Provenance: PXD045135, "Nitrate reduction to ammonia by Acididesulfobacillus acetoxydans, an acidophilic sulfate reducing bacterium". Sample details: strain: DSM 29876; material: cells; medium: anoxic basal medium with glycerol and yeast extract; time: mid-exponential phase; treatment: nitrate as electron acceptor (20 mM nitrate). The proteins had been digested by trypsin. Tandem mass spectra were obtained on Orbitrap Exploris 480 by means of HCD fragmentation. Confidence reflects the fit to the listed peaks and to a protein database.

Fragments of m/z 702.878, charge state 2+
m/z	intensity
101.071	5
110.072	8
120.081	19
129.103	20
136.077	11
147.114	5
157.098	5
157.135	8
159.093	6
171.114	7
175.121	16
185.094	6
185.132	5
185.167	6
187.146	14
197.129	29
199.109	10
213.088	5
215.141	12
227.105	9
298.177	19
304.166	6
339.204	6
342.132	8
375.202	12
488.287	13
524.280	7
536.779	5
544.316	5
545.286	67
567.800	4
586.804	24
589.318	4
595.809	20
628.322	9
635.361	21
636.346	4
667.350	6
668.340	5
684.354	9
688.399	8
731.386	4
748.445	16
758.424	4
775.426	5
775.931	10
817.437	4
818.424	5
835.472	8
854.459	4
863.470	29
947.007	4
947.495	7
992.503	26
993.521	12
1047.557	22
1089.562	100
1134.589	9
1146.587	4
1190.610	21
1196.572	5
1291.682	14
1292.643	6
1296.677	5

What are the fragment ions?
y1 +R	175.121
y2 +E	304.166
y3 +A	375.202
y4 +L	488.287
y5 +F	635.361
y6 +L	748.445
y7 +D	863.470
y8 +E	992.503
y9 +P	1089.562
y9^2	545.286
y10 +T	1190.610
y10^2	595.809
y11 +T	1291.682
b2 +IT	215.141
y9-17^2	536.779
y10-18^2	586.804
b2-18	197.129
b3-18	298.177
b5-18	524.280
a2	187.146
LA-28 internal	157.135
TP-28 internal	171.114
LA internal	185.132
TP internal	199.109
PE internal	227.105
PED internal	342.132
immonium F	120.081

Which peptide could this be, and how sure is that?
ITTPEDLFLAER
Match confidence: 0.99
Lower-ranked matches: none close

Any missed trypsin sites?
No.

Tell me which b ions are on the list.
b2.